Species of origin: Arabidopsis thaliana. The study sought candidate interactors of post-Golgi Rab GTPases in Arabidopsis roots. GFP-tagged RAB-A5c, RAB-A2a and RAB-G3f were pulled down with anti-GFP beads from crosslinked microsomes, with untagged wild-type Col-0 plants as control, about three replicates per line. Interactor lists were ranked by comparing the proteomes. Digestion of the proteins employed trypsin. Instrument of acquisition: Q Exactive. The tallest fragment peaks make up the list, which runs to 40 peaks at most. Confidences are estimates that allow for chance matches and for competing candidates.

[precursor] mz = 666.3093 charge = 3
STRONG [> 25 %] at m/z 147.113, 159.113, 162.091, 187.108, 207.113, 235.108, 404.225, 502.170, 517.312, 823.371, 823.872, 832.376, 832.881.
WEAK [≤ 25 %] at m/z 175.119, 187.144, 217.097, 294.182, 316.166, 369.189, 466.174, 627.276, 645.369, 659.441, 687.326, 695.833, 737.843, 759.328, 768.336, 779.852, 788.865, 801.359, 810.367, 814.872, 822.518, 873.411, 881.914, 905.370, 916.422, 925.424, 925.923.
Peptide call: FSVSGEGEGDATYGKLTLK with a calcium ion in place of two protons (+37.947 Da); the site is not settled [uncertain]
Measured neutral mass: 1995.906 Da
Matched peaks: 147.113 -> y1 | 659.441 -> y6 | 822.518 -> y7 | 695.833 -> y13^2 | 788.865 -> y15^2 | 832.376 -> y16^2 | 881.914 -> y17^2 | 925.424 -> y18^2 | 235.108 -> b2 | 925.923 -> b18^2 | 687.326 -> y13-17^2 | 779.852 -> y15-18^2 | 823.371 -> y16-18^2 | 823.872 -> y16-17^2 | 873.411 -> y17-17^2 | 916.422 -> y18-18^2 | 217.097 -> b2-18 | 316.166 -> b3-18 | 207.113 -> a2 | 159.113 -> internal SV-28 | 187.108 -> internal SV | 832.881 -> y16^2 13C